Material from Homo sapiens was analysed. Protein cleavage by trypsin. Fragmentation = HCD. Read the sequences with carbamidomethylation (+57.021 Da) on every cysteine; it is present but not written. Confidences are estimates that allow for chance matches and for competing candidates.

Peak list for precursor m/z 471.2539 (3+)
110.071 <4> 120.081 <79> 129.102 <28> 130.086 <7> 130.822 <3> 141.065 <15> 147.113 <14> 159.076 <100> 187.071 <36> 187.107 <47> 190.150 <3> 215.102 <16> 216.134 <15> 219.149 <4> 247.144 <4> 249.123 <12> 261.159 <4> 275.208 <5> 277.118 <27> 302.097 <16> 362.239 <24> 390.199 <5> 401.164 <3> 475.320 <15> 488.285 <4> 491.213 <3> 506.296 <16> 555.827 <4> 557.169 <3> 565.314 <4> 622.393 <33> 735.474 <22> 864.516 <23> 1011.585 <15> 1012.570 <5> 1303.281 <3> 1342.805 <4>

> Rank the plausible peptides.
DADVFELFLSKK [high]

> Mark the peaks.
{"147.113": "y1", "275.208": "y2", "362.239": "y3", "475.320": "y4", "622.393": "y5", "735.474": "y6", "864.516": "y7", "1011.585": "y8", "506.296": "y8²⁺", "555.827": "y9²⁺", "187.071": "b2", "302.097": "b3", "401.164": "b4", "129.102": "y1-H2O", "130.086": "y1-NH3", "159.076": "a2", "187.107": "int(DV-CO)", "215.102": "int(DV)", "216.134": "int(SK)", "219.149": "int(VF-CO)", "247.144": "int(VF)", "249.123": "int(FE-CO)", "261.159": "int(LF)", "277.118": "int(FE)", "390.199": "int(FEL)", "491.213": "int(DVFE)", "120.081": "imm(F)"}

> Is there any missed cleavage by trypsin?
Missed cleavage count: 1; located after K11.

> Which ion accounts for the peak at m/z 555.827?
What appears at m/z 555.827 is y9²⁺, namely the last 9 residues (VFELFLSKK), charge 2+.